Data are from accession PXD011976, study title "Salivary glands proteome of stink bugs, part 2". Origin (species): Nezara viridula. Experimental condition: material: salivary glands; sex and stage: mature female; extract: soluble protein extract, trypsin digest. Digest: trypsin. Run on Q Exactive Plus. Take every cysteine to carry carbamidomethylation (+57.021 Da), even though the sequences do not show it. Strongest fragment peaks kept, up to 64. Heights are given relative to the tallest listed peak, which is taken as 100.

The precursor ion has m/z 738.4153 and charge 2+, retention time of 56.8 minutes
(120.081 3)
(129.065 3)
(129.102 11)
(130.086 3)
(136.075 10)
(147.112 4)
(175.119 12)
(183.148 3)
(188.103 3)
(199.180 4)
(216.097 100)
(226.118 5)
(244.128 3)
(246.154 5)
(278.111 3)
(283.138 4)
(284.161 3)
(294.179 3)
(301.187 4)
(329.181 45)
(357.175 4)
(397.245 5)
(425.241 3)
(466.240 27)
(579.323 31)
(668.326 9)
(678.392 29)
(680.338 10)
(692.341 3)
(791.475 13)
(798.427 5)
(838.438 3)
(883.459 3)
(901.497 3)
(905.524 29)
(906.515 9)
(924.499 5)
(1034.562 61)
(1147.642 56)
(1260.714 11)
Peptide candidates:
1. TNIIENLVLGYAR - confident
Mods: none
Calculated monoisotopic mass: 1474.8144 Da
Error: +1.1 ppm
Matched intensity: 81%
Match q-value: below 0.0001
Source protein: N-alpha-acetyltransferase 15, NatA auxiliary subunit (NEZAVI_LOCUS4837, A0A9P0EHR5)
Residues: 338-350
Taxon: Nezara viridula
Residues the ladder does not order: T1-N2, G10-Y11
Fragment matches: 175.119 -> y_1; 246.154 -> y_2; 466.240 -> y_4; 579.323 -> y_5; 678.392 -> y_6; 791.475 -> y_7; 905.524 -> y_8; 1034.562 -> y_9; 1147.642 -> y_10; 216.097 -> b_2; 329.181 -> b_3; 798.427 -> b_7; 425.241 -> b_4-NH3; 668.326 -> b_6-NH3; 188.103 -> a_2; 301.187 -> a_3; 357.175 -> internal IEN; 136.075 -> immonium Y